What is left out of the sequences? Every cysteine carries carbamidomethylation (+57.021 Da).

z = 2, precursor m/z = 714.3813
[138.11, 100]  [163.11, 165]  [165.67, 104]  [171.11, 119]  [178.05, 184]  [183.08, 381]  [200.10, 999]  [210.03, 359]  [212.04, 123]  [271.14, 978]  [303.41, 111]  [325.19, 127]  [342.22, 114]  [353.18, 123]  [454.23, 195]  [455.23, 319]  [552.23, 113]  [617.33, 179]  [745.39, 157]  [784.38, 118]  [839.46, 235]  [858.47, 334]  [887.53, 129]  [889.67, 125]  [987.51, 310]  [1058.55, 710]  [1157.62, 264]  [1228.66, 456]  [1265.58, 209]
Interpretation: AQAVAELQNEVQK
Confidence: very strong
Mass error: +4.5 ppm
Explained intensity: 64%
Bonds covered: 7 of 12
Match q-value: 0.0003
Measured neutral mass: 1426.748 Da
Interpreted peaks:
- 171.11: internal AV
- 183.08: b(2)-NH3
- 200.10: b(2)
- 271.14: b(3)
- 353.18: b(4)-NH3
- 617.33: y(5)
- 745.39: y(6)
- 858.47: y(7)
- 987.51: y(8)
- 1058.55: y(9)
- 1157.62: y(10)
- 1228.66: y(11)

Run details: Protein cleavage by trypsin. Spectra from Q Exactive, fragmentation method HCD.